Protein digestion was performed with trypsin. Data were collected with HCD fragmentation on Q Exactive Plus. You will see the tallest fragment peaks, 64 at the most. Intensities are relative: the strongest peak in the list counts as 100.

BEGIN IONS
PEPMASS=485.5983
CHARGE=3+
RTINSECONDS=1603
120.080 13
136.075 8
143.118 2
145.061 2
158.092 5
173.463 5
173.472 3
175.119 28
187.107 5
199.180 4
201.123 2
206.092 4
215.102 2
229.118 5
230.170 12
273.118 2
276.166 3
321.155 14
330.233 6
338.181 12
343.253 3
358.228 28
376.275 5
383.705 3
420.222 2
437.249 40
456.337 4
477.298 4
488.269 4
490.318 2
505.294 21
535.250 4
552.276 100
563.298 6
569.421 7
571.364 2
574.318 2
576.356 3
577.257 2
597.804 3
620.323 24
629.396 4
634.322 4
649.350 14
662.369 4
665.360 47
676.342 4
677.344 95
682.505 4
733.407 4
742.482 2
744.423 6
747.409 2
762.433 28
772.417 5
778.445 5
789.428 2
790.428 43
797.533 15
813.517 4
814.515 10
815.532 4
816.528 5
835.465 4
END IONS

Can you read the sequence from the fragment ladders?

Precursor: m/z 485.5983; charge: 3+; neutral mass: 1453.773 Da.

y ladder from the C-terminus, baseline water + proton = 19.018:
y1 175.119: +156.101 = R
y2 338.181: +163.062 = Y
y3 437.249: +99.068 = V
y4 552.276: +115.027 = D
y5 665.360: +113.084 = L/I
y6 778.445: +113.085 = L/I
y7 835.465: +57.020 = G
Last y -> MH+ (whole peptide): 619.32 = a stretch of undetermined residues

b ladder, starting at 1.007 for a proton, read from the N-terminus:
b1 358.228: +357.221 = Q with the terminal +229.16
b2 505.294: +147.066 = F
b3 620.323: +115.029 = maybe D
b4 677.344: +57.021 = G
b5 790.428: +113.084 = L/I

Together the steps give [TMT6plex]-QF{115.029}GLLDVYR, with each open stretch written as its mass. L stands for leucine or isoleucine, which have the same mass.

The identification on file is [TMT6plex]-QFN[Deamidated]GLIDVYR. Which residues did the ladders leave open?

- N[Deamidated]: calculated 115.027, observed 115.029
Total: 1453.777 Da calculated, 1453.773 Da from the precursor.

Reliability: 0.99
Fragment matches: 175.119 = y1 | 338.181 = y2 | 437.249 = y3 | 552.276 = y4 | 665.360 = y5 | 778.445 = y6 | 835.465 = y7 | 358.228 = b1 | 505.294 = b2 | 620.323 = b3 | 677.344 = b4 | 790.428 = b5 | 158.092 = y1-NH3 | 321.155 = y2-NH3 | 420.222 = y3-NH3 | 535.250 = y4-NH3 | 488.269 = b2-NH3 | 772.417 = b5-H2O | 330.233 = a1 | 477.298 = a2 | 649.350 = a4 | 762.433 = a5 | 187.107 = internal DV-CO | 201.123 = internal ID-CO | 215.102 = internal DV | 229.118 = internal ID | 120.080 = Imm-F | 136.075 = Imm-Y | 230.170 = cleaved tag